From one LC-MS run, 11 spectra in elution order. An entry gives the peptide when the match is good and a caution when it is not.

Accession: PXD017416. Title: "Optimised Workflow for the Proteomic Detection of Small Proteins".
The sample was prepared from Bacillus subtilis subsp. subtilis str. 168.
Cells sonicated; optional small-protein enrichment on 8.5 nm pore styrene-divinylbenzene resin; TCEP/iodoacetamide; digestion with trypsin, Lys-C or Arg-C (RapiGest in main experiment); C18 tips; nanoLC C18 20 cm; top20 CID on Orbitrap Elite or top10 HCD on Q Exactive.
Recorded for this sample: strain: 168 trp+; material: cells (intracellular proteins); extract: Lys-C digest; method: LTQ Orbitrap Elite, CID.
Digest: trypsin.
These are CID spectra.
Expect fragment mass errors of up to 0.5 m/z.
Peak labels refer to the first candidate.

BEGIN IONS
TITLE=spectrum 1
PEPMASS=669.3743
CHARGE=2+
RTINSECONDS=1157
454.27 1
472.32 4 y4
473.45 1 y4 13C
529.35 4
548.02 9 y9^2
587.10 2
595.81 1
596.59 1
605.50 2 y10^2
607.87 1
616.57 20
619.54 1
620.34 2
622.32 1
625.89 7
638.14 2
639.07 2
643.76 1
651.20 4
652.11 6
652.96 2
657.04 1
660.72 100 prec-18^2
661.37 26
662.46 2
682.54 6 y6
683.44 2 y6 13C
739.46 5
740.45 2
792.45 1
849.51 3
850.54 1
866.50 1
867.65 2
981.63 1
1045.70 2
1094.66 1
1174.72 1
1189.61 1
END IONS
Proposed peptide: QDLNK[Carbamidomethyl]PLPVEK
Certainty: medium, 65%
Other possibilities: QDLNKPLPVE[Carbamidomethyl]K, very low, 10%
The fragments leave the site open.

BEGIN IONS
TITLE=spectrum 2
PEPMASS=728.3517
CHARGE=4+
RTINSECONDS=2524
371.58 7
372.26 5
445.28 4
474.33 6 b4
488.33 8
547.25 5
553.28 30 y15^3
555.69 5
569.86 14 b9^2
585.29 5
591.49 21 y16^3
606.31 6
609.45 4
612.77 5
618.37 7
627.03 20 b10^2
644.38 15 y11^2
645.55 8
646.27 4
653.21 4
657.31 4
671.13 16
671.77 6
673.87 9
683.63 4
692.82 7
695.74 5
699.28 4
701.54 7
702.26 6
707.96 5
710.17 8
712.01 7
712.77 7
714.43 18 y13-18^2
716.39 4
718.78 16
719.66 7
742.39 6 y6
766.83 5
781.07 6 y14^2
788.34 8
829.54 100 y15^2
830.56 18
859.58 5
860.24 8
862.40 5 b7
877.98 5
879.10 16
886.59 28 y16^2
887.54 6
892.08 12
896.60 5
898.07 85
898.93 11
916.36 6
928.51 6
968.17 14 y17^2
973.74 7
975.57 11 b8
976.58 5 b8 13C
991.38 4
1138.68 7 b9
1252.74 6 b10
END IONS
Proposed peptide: VARFIC[Carbamidomethyl]DIYNPDGTPFEGDPRN[Deamidated]NLK as its M+1 isotope
Certainty: fairly high, 90%
Other possibilities: none close
Monoisotopic mass: 2908.3814 Da
From protein: Glutamine synthetase (glnA, P12425)

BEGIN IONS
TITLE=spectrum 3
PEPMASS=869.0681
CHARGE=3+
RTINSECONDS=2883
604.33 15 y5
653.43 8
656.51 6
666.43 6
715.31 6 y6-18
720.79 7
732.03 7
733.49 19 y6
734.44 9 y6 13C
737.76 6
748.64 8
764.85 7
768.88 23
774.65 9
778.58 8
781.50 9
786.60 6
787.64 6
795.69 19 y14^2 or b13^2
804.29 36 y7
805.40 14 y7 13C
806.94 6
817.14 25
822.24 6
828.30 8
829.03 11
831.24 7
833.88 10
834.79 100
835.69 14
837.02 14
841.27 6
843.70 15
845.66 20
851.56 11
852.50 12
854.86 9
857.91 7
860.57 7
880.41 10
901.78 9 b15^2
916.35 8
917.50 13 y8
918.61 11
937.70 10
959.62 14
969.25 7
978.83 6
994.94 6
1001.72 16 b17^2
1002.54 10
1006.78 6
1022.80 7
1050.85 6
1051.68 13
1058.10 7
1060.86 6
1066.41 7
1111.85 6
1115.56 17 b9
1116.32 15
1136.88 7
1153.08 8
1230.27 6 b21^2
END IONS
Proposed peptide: WFVKPNDEVDEDDVLAEVQN[Deamidated]DK
Certainty: low, 55%
Other possibilities: WFVKPNDEVDEDDVLAEVQ[Deamidated]NDK, low, 40%
The fragments leave the site open.
From protein: Dihydrolipoyllysine-residue acetyltransferase component of pyruvate dehydrogenase complex (pdhC, P21883)

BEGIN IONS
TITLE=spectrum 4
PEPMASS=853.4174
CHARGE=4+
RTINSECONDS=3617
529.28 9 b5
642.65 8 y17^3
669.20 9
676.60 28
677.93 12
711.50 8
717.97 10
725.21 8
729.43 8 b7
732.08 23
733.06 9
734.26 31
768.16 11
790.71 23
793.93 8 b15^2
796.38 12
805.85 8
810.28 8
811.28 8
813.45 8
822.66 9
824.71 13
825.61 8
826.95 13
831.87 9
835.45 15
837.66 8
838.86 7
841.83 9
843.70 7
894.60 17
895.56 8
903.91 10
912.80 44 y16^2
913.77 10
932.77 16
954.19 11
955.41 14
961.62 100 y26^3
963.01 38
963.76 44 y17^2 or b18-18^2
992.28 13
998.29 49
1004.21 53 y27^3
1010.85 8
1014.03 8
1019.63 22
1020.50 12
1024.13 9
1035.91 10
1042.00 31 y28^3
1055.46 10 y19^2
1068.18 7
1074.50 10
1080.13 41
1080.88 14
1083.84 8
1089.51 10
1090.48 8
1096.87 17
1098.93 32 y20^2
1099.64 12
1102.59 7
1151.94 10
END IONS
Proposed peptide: ATDLQSIQDEISALTDEIDGISN[Deamidated]RTEFN[Deamidated]GKK
Certainty: low, 50%
Other possibilities: ATDLQSIQDEISALTDEIDGISNR[Deamidated]TEFN[Deamidated]GKK, very low, 15%; ATDLQSIQ[Deamidated]DEISALTDEIDGISNRTEFN[Deamidated]GKK, very low, 10%; ATDLQSIQDEISALTDEIDGISNRTEFN[Deamidated]GKK as its M+1 isotope, very low, 5%

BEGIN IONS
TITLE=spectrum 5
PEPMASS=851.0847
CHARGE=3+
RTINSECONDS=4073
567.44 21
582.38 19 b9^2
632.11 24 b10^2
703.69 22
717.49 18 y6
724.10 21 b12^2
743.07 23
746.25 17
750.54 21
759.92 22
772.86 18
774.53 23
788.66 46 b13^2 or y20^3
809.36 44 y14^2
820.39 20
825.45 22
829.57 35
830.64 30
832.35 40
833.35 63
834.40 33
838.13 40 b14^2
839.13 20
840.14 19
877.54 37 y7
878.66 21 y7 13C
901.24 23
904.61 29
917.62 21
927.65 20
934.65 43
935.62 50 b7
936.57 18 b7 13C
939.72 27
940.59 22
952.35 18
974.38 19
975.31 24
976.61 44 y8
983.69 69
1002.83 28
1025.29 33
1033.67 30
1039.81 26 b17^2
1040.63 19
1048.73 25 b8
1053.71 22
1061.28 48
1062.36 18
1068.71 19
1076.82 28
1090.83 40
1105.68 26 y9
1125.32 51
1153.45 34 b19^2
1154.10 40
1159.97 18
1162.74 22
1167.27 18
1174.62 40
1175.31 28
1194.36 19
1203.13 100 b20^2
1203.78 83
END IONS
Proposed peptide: M[Carbamidomethyl]DFKQEVLDVLAEVC[Carbamidomethyl]QDDIVK
Certainty: very low, 30%
Other possibilities: MD[Carbamidomethyl]FKQEVLDVLAEVC[Carbamidomethyl]QDDIVK, very low, 20%; MDFKQE[Carbamidomethyl]VLDVLAEVC[Carbamidomethyl]QDDIVK, very low, 15%; MDFK[Carbamidomethyl]QEVLDVLAEVC[Carbamidomethyl]QDDIVK, very low, 5%
The fragments leave the site open.

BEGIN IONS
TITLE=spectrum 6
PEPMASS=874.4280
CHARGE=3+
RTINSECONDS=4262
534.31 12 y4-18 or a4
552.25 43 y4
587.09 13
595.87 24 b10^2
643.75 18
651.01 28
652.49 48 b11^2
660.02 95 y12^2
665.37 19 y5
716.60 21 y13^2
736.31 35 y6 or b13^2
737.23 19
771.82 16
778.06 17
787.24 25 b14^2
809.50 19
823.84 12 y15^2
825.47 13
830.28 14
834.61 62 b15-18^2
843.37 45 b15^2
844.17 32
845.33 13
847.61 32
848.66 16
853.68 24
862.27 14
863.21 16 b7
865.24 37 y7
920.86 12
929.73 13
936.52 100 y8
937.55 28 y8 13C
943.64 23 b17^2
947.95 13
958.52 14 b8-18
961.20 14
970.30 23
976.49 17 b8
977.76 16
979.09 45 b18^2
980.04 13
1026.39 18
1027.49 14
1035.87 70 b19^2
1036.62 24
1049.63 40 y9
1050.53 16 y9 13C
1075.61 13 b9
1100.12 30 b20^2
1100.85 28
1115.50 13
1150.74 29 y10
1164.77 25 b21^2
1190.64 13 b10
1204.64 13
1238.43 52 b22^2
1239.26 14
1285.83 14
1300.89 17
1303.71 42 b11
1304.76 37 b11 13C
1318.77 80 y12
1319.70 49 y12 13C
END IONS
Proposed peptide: EERM[Oxidation]EN[Deamidated]GIVDLPATLAEALEEFK
Certainty: medium, 75%
Other possibilities: EER[Deamidated]M[Oxidation]ENGIVDLPATLAEALEEFK, very low, 15%
The fragments leave the site open.
From protein: Glutamine synthetase (glnA, P12425)

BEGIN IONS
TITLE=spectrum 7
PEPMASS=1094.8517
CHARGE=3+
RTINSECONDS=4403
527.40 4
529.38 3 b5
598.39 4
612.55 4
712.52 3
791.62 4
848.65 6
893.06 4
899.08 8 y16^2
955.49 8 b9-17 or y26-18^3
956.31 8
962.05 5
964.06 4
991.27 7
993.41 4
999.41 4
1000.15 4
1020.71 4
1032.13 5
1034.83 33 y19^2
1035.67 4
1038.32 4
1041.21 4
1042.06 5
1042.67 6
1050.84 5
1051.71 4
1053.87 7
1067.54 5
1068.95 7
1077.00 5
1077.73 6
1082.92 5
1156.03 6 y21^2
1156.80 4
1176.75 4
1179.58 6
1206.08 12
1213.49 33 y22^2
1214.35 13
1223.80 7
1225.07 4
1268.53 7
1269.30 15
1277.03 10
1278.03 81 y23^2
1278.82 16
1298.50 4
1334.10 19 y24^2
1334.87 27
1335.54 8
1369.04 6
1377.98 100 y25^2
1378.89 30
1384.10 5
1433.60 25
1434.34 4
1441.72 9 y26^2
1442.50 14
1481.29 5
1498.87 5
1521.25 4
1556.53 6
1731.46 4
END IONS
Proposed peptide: ATDLQSIQDEISALTDEIDGISN[Deamidated]RTEFN[Deamidated]GK
Certainty: very low, 25%
Other possibilities: ATDLQSIQ[Deamidated]DEISALTDEIDGISNRTEFN[Deamidated]GK, very low, 10%
The fragments leave the site open.

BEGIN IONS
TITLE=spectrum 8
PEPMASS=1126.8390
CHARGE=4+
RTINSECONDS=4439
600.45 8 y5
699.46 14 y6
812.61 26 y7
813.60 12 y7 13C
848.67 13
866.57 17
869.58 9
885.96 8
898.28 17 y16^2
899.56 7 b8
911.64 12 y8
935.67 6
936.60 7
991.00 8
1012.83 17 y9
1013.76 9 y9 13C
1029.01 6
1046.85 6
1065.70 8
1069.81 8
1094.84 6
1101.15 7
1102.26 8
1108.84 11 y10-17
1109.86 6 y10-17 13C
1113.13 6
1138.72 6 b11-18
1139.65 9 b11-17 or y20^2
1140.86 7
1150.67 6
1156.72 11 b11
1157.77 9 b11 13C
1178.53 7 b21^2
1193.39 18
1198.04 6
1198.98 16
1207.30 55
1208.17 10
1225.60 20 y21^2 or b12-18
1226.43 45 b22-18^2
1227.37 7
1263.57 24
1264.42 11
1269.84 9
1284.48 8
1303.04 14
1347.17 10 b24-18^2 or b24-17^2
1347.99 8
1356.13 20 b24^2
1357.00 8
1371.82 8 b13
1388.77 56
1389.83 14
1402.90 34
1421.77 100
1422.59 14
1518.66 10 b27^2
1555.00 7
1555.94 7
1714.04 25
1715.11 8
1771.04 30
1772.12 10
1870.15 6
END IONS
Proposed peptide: PETIDQTNASVSQSQQDLID[Carbamidomethyl]QLLKPEVQESLTVLVDQLPK
Certainty: very low, 10%
Other possibilities: PETIDQTNASVSQSQQDLIDQLLK[Carbamidomethyl]PEVQESLTVLVDQLPK, very low, 5%; PETIDQTNASVSQSQQD[Carbamidomethyl]LIDQLLKPEVQESLTVLVDQLPK, very low, 5%; PETIDQTNASVSQSQQDLIDQLLKPEVQE[Carbamidomethyl]SLTVLVDQLPK, very low, 5%
The fragments leave the site open.

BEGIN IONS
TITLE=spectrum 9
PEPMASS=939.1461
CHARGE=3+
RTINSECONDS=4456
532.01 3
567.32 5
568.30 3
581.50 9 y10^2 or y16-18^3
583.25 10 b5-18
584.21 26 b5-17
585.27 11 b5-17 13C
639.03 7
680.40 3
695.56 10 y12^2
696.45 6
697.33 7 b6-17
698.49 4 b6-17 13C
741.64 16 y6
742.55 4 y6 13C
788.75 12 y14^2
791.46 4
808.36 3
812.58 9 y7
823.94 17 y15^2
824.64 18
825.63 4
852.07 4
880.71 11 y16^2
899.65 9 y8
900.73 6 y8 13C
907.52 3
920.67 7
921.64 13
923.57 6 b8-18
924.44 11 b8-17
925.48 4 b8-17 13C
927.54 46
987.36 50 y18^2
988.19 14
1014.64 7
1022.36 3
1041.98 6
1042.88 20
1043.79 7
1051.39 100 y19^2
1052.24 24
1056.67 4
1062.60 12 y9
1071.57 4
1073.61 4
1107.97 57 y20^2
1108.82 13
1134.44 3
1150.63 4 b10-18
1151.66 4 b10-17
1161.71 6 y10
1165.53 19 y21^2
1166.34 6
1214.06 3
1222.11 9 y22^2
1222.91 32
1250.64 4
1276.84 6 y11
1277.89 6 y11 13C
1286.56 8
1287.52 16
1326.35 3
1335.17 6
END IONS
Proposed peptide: QNENDIQVNIAGEIDVYSAPVLREK as its M+1 isotope
Certainty: medium, 75%
Other possibilities: QNENDIQVN[Deamidated]IAGEIDVYSAPVLREK, very low, 5%

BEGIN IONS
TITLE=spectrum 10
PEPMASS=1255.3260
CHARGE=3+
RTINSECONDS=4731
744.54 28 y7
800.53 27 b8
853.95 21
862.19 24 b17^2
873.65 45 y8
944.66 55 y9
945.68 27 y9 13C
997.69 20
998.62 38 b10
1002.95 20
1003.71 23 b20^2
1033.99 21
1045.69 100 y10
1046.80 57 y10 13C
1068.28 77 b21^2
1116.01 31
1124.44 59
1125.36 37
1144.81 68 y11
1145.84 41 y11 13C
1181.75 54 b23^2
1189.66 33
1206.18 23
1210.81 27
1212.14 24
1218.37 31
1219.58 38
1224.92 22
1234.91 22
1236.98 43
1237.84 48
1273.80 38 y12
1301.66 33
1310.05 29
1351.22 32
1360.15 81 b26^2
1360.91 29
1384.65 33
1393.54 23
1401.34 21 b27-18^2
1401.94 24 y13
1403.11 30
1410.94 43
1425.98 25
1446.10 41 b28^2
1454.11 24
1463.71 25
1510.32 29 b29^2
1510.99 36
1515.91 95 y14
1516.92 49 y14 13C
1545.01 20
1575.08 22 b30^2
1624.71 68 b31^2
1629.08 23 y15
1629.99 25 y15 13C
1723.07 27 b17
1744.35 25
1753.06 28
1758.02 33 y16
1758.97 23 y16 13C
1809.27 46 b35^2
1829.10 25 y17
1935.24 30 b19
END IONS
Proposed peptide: LN[Deamidated]GGAMRVPTPNVSLVDLVAELNQEVTAEEVNAALK as its M+1 isotope
Certainty: medium, 80%
Other possibilities: none close

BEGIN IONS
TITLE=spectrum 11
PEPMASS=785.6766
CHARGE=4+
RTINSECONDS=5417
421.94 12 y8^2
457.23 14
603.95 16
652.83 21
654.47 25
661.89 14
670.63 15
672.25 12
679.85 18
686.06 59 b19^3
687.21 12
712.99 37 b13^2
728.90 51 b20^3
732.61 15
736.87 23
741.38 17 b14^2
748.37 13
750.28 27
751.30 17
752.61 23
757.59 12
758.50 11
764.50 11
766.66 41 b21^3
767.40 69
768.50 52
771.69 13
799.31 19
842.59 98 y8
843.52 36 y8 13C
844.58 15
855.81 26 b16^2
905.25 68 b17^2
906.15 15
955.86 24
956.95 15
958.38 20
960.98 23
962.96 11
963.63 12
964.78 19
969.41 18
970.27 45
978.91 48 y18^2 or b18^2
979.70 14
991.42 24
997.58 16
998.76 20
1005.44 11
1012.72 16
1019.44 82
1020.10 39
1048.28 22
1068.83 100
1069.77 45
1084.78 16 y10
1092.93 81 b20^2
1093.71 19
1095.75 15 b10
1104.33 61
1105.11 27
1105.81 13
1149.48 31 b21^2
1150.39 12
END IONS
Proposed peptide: ARIGITHFAQSELGDIVFVELPEVGAEIK as its M+1 isotope
Certainty: very low, 35%
Other possibilities: none close